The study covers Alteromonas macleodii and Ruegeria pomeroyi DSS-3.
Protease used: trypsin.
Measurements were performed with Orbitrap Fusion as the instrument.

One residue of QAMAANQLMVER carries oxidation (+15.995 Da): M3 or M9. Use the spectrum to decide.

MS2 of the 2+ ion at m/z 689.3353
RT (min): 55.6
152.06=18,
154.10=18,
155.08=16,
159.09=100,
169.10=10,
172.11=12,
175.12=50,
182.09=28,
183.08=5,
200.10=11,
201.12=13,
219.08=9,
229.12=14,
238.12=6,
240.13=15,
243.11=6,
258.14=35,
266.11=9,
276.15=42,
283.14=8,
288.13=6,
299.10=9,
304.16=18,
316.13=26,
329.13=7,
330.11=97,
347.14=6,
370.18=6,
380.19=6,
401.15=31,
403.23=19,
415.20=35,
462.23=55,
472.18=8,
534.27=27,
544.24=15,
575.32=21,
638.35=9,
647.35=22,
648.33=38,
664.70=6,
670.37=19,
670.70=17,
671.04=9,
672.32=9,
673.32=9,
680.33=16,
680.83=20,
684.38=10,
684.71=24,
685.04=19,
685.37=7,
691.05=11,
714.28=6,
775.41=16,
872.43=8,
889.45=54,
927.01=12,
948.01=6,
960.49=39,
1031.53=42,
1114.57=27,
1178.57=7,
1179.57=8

There is a fit between y7 at 889.45, y8 at 960.49 and y9 at 1031.53 and M3, and none between y7 at 889.45, y8 at 960.49 and y9 at 1031.53 and M9. QAM(ox)AANQLMVER, modified at M3.

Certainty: almost certain
Peak annotations: 172.11 a2, 175.12 y1, 182.09 b2-H2O, 183.08 b2-NH3, 200.10 b2, 201.12 internal-VE-CO, 219.08 internal-AM(ox), 229.12 internal-VE, 243.11 internal-NQ, 283.14 b3-CH4SO, 304.16 y2, 329.13 b3-H2O, 330.11 b3-NH3, 347.14 b3, 401.15 b4-NH3, 403.23 y3, 472.18 b5-NH3, 534.27 y4, 647.35 y5, 680.33 prec-H2O^2, 680.83 prec-H2O^2 isotope, 714.28 b7-NH3, 775.41 y6, 872.43 y7-NH3, 889.45 y7, 960.49 y8, 1031.53 y9, 1114.57 y10-CH4SO, 1178.57 y10, 1179.57 y10 isotope